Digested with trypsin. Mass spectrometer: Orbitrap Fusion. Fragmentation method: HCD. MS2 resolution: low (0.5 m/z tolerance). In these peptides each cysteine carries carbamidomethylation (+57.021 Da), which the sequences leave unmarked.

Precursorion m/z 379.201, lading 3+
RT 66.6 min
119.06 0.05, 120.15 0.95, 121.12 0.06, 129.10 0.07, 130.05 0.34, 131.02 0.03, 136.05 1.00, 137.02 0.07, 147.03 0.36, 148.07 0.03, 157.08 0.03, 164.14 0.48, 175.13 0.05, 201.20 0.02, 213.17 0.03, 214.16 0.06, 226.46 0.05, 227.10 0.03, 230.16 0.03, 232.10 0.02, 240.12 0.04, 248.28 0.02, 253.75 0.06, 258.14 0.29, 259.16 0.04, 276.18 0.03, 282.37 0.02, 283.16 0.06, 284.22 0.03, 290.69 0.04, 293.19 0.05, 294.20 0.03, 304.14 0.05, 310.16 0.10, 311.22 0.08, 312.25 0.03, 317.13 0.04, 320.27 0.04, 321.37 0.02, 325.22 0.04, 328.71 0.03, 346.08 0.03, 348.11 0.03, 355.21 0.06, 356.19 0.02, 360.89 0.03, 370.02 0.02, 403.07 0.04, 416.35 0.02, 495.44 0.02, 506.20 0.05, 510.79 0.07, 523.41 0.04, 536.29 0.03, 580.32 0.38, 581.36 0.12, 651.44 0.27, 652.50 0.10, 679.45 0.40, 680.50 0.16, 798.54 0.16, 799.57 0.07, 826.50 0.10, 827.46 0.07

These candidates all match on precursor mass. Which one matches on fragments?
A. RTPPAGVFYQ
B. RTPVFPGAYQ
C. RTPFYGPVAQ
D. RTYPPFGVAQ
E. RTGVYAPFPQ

A

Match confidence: almost certain, 99%
Interpreted peaks: 136.05 = immonium Y, 120.15 = immonium F, 679.45 = b7, 580.32 = b6, 147.03 = y1, 130.05 = b2++ or y1-NH3, 258.14 = b2, 651.44 = a7, 680.50 = b7 isotope, 581.36 = b6 isotope, 826.50 = b8, 310.16 = y2, 827.46 = b8 isotope, 355.21 = b3, 523.41 = b5, 240.12 = b2-H2O, 290.69 = b6++, 230.16 = a2